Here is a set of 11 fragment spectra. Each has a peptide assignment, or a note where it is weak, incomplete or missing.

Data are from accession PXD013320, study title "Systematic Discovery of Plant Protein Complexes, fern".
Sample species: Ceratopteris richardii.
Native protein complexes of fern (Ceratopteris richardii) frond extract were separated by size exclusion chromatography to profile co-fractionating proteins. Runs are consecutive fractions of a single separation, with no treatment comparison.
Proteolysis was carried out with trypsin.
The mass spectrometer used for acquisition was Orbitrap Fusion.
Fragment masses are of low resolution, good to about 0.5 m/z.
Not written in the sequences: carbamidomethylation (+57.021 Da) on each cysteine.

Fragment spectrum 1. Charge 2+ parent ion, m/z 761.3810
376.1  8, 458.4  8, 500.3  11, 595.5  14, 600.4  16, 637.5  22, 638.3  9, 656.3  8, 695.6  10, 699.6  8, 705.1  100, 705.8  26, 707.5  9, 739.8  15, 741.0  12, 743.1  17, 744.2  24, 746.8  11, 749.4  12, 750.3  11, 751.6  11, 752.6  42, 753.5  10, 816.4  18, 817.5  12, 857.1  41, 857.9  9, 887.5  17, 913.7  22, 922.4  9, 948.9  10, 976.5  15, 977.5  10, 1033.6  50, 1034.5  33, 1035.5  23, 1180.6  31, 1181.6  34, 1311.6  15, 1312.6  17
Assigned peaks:
458.4	y4
600.4	y6
816.4	y8
976.5	y9
1033.6	y10
1180.6	y11
1311.6	y12
656.3	y12^2
705.1	y13^2
922.4	b8
752.6	prec-H2O^2
817.5	y8 13C
977.5	y9 13C
1034.5	y10 13C
Plausible peptides:
#1 LPMFGCTDAAAVLR, near certain
Elemental formula: C66H108N18O19S2
Theoretical neutral mass: 1520.7480 Da
Error: -0.3 ppm
Order not shown by the fragments: T7-D8, A11-R14

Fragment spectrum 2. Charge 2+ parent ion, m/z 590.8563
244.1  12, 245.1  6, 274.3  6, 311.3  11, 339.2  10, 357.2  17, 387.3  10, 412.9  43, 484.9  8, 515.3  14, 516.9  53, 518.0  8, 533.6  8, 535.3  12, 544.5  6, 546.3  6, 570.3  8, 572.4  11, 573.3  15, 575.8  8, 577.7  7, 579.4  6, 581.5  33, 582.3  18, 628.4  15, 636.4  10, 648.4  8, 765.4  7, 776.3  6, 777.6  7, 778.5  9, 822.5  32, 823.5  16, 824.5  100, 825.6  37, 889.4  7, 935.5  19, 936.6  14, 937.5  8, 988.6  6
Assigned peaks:
274.3	y2
387.3	y3
515.3	y4
628.4	y5
824.5	y7
412.9	y7^2
244.1	b2
357.2	b3
339.2	b3-H2O
535.3	b5-H2O
648.4	b6-H2O
889.4	b8-H2O
988.6	b9-H2O
581.5	prec-H2O^2
825.6	y7 13C
Plausible peptides:
#1 ENIPVLQLVR, near certain
Elemental formula: C53H93N15O15
Theoretical neutral mass: 1179.6976 Da
Error: +0.4 ppm
Source protein: Proteasome subunit alpha type (KP509_01G066300, A0A8T2VM49)
Order not shown by the fragments: E1-N2, P4-V5, V9-R10

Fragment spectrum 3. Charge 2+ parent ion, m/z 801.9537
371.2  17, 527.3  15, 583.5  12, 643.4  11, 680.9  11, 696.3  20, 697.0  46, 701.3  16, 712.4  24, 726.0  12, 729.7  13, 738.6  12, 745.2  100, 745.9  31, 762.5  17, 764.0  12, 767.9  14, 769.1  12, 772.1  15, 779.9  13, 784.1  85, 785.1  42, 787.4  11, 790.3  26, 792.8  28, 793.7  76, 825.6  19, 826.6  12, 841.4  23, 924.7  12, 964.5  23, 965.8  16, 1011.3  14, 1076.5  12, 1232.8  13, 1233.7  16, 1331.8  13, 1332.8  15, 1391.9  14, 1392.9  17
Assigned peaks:
371.2	y3
527.3	y5
712.4	y7
825.6	y8
924.7	y9
1391.9	y13
745.2	y14^2
1076.5	b10
1232.8	b12
1331.8	b13
792.8	prec-H2O^2
826.6	y8 13C
Plausible peptides:
#1 NPPIQEVINAGVVPR, near certain
Elemental formula: C71H119N21O21
Theoretical neutral mass: 1601.8889 Da
Error: +2.4 ppm
Source protein: Importin subunit alpha (KP509_02G072800, A0A8T2VEX8)
Order not shown by the fragments: P3-E6, N9-A10, G11-V12, P14-R15

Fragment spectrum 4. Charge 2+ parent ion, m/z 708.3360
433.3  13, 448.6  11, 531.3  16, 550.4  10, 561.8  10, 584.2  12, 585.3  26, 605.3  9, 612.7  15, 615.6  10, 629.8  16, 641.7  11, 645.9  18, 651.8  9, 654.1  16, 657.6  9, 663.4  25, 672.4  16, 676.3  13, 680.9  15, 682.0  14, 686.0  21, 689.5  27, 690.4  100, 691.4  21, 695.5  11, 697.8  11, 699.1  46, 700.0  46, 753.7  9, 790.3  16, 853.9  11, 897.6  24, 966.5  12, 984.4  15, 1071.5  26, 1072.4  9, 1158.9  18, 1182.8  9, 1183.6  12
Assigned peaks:
433.3	y5
663.4	y7
897.6	y9
984.4	y10
1071.5	y11
615.6	y13^2
1182.8	b13
699.1	prec-H2O^2
1072.4	y11 13C
Plausible peptides:
#1 VSASSSSFTEGAASK, near certain
Elemental formula: C58H94N16O25
Theoretical neutral mass: 1414.6576 Da
Error: -0.1 ppm
Source protein: Alpha/beta hydrolase fold-3 domain-containing protein (KP509_04G037200, A0A8T2UZG4)
Order not shown by the fragments: V1-S2, A3-S4, S7-F8, T9-E10, G11-A13, S14-K15

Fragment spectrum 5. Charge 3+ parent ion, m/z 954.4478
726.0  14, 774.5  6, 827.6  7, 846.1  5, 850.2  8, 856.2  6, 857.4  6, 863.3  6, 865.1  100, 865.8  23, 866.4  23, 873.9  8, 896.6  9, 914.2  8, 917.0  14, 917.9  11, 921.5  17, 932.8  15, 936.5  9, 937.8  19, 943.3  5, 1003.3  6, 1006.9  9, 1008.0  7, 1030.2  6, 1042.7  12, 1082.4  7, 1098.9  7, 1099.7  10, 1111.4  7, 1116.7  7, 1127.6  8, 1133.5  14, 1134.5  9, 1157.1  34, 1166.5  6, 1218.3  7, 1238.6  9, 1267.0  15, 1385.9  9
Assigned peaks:
865.1	y17^2
1006.9	y20^2
1098.9	y22^2
1238.6	y24^2
1267.0	y25^2
850.2	b9
1133.5	b12
921.5	y18^2 or a10
1134.5	b12 13C
Plausible peptides:
#1 GGSQGYDNAVAIPAGGAGDEEELAKENNK, toss-up

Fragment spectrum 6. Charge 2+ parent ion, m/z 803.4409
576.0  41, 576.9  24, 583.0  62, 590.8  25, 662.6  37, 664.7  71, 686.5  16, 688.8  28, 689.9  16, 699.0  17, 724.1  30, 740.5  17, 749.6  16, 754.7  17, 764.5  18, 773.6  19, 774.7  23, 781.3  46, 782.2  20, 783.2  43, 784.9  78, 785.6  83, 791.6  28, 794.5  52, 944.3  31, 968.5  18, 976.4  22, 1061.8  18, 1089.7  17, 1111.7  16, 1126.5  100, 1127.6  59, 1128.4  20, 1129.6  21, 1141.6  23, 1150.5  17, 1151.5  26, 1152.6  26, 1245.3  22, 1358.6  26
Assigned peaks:
662.6	y6
664.7	y13^2
944.3	b9
1245.3	b12
1358.6	b13
1141.6	y11-H2O
794.5	prec-H2O^2
Plausible peptides:
#1 DYPAALEALSTLITK, toss-up

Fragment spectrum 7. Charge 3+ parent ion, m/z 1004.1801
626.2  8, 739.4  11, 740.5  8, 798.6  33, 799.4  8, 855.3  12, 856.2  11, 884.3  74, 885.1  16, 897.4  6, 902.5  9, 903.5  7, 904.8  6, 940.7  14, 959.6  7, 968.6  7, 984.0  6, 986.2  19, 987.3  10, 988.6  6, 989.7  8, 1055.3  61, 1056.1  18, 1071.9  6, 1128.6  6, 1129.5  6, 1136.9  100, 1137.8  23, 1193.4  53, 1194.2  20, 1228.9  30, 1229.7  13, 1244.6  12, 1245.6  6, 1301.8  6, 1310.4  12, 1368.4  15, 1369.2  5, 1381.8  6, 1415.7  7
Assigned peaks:
798.6	y16^2
855.3	y17^2
884.3	y18^2
940.7	y19^2
1055.3	y21^2
1136.9	y22^2
1193.4	y23^2
1228.9	y24^2
1310.4	y25^2
626.2	b5
739.4	b6
902.5	b7
1244.6	b10
1415.7	b12
988.6	y20-H2O^2
1245.6	b10 13C
Plausible peptides:
#1 IYDYALYDNLGNPDLSADLARPVLGGSK, very likely
Elemental formula: C135H208N34O44
Theoretical neutral mass: 3009.5084 Da
Error: +3.4 ppm
Source protein: Lipoxygenase (KP509_07G087700, A0A8T2UK21)
Order not shown by the fragments: I1-D3, D8-N9, P13-K28

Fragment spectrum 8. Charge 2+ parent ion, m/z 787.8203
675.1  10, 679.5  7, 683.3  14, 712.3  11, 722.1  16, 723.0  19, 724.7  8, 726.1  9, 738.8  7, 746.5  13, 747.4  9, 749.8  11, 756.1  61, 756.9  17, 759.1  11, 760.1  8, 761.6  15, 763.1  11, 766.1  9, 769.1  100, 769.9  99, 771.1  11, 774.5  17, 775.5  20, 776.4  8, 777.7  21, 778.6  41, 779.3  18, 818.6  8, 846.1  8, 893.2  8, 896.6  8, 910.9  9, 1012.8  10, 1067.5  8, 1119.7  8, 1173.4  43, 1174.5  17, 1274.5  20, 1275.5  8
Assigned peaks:
893.2	b7-H2O
778.6	prec-H2O^2
Plausible peptides:
#1 MPM[Oxidation]EENYWEAMK, toss-up
#2 M[Oxidation]PMEENYWEAMK, long shot
Too few site-determining ions to place the modification firmly.

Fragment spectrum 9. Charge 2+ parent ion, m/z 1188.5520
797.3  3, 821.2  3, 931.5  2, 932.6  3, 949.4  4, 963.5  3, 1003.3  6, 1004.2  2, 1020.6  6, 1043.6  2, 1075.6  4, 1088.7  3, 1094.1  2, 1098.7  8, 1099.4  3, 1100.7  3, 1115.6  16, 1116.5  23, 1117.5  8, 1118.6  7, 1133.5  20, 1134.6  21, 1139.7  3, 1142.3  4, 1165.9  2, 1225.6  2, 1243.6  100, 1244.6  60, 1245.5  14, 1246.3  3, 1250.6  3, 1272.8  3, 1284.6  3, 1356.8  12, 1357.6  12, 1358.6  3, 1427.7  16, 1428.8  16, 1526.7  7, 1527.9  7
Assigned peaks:
1075.6	y11
1243.6	y13
1356.8	y14
1427.7	y15
949.4	b10
1020.6	b11
1133.5	b12
1225.6	y13-H2O
931.5	b10-H2O
1115.6	b12-H2O
1116.5	b12-NH3
1284.6	b14-NH3
1117.5	b12-NH3 13C
1244.6	y13 13C
1357.6	y14 13C
1428.8	y15 13C
Plausible peptides:
#1 GGSQGYDNAVAIPAGGAGDEEELAK, very likely
Elemental formula: C99H154N28O40
Theoretical neutral mass: 2375.0877 Da
Error: +0.7 ppm
Source protein: 33 kDa subunit of oxygen evolving system of photosystem II (KP509_13G017600, A0A8T2TH01)
Order not shown by the fragments: G1-V10, P13-A14, G15-K25

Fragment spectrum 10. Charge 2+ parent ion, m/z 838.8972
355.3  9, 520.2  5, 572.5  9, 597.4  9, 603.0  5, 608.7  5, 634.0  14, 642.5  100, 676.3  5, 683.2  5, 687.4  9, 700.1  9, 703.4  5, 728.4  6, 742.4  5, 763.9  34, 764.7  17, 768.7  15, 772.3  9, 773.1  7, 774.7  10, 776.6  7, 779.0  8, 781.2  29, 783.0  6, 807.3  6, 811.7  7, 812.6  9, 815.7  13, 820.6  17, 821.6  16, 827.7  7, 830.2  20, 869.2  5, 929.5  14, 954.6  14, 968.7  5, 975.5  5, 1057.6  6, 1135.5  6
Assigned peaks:
572.5	y5
687.4	y6
815.7	y7
929.5	y8
1057.6	y9
642.5	y11^2
700.1	y12^2
830.2	prec-H2O^2
Plausible peptides:
#1 DYDPEQNKDNVLAR, near certain
Elemental formula: C70H109N21O27
Theoretical neutral mass: 1675.7802 Da
Error: -0.2 ppm
Order not shown by the fragments: D1-Y2, P4-E5, N10-R14

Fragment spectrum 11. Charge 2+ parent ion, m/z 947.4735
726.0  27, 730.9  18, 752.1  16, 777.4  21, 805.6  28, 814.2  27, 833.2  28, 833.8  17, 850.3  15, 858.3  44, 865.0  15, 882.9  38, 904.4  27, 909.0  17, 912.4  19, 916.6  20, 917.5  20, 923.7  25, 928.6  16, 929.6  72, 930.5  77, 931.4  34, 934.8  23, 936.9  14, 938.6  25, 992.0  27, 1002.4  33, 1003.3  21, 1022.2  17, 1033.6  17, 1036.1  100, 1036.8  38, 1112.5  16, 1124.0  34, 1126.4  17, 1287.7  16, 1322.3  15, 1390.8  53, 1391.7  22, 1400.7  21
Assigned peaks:
805.6	y7
1112.5	y10
1002.4	b9
1287.7	b12
1400.7	b13
938.6	prec-H2O^2
1003.3	b9 13C
Plausible peptides:
#1 HLSDVDDGYSPTLPHLK, very likely
Elemental formula: C84H128N22O28
Theoretical neutral mass: 1892.9268 Da
Error: +3.0 ppm
Source protein: glutamate synthase (ferredoxin) (KP509_38G027700, A0A8T2Q2J3)
Order not shown by the fragments: H1-D7, G8-Y9, P11-T12, P14-K17